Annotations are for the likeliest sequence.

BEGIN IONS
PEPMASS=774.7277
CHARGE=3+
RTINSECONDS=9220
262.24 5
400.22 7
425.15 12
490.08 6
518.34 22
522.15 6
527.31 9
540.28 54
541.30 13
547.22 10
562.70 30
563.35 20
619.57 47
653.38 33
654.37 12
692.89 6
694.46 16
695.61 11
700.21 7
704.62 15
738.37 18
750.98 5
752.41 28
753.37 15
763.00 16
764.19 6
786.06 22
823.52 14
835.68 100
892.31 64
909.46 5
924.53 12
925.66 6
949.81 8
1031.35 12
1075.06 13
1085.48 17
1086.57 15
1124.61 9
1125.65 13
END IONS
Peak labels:
262.24,y2
425.15,y3
540.28,y4
653.38,y5
752.41,y6
823.52,y7
924.53,y8
400.22,b2
694.46,b4
1125.65,b9
563.35,b9^2+
619.57,b10^2+
700.21,b11^2+
786.06,b13^2+
835.68,b14^2+
892.31,b15^2+
949.81,b16^2+
1031.35,b17^2+
522.15,y4-18
541.30,y4 13C
654.37,y5 13C
753.37,y6 13C
925.66,y8 13C
Assignment: [+229.1629]-VAFFSQ[+0.9840]SGALC[+57.0215]TAVLDYSR
Estimated probability: 30%
Runners-up: none

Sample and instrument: Biological source: Paratrimastix pyriformis. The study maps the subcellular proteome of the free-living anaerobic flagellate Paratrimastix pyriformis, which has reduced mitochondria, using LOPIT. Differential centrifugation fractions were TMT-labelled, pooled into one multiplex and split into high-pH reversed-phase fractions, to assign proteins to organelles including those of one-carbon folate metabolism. Recorded for this sample: material: cells; tmt channels: differential centrifugation subcellular fractions (LOPIT). The peptides come from proteins digested with trypsin. Data were collected with CID fragmentation on Orbitrap Fusion. The fragment scans are low resolution (about ±0.5 m/z).